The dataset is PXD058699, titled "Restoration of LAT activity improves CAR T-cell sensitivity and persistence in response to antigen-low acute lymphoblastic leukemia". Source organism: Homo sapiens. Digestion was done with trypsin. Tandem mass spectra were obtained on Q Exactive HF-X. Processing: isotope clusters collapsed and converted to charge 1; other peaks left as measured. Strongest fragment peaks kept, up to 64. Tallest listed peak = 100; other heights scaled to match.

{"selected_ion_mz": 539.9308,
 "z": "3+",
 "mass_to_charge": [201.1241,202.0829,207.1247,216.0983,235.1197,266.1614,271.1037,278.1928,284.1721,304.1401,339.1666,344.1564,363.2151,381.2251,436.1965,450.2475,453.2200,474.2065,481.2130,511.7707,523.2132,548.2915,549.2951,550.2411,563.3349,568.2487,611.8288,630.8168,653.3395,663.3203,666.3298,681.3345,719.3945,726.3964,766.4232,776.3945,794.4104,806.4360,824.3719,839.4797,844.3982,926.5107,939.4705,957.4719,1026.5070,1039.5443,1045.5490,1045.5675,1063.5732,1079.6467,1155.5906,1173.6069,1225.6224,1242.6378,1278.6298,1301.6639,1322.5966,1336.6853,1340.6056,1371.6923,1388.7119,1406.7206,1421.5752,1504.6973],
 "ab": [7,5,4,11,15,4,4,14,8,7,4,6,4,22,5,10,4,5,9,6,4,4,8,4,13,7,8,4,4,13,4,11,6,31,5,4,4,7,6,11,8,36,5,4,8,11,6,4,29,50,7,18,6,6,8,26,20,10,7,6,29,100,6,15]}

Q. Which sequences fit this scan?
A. ISQQHSIYIS[+79.9663]PHK (very strong, 99%)

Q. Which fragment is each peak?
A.
b2: 201.1241
PH-CO internal: 207.1247
SQ internal: 216.0983
PH internal: 235.1197
y2-H2O: 266.1614
y2: 284.1721
SQQ internal: 344.1564
y3-H2O: 363.2151
y3: 381.2251
y4-H3PO4: 450.2475
SQQH internal: 481.2130
y5-H3PO4: 563.3349
a6: 653.3395
b6-H2O: 663.3203
b6: 681.3345
y6-H3PO4: 726.3964
a7: 766.4232
b7: 794.4104
y6: 824.3719
y7-H3PO4: 839.4797
y8-H3PO4: 926.5107
b8-H2O: 939.4705
b8: 957.4719
y9-H3PO4: 1063.5732
y12-H3PO4: 1406.7206
y12: 1504.6973